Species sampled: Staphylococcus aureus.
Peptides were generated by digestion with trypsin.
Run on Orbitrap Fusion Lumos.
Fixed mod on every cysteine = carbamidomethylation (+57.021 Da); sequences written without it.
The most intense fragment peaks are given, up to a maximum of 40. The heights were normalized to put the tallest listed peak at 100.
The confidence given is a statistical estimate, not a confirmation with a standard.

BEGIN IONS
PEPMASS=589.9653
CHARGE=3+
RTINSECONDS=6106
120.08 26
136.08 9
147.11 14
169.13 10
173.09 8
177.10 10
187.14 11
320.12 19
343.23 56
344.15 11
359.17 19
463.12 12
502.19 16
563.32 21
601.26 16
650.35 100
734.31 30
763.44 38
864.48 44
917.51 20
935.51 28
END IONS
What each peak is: 120.08 F immonium | 136.08 Y immonium | 147.11 y1 | 173.09 a2 | 320.12 int. GFD | 343.23 y3 | 502.19 b5-H2O | 563.32 y5 | 601.26 b6-H2O | 650.35 y6 | 734.31 b7 | 763.44 y7 | 864.48 y8 | 917.51 y9-H2O | 935.51 y9
Best candidate: EAGFDVDVATLSGYPVK
Conf.: 99%
Calculated monoisotopic mass: 1766.8727 Da
Mass error: +0.8 ppm
Share of listed intensity explained: 86%
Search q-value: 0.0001
Specificity: one end was not made by the enzyme
Residues whose order the peaks leave open: E1-D7, G13-Y14, P15-V16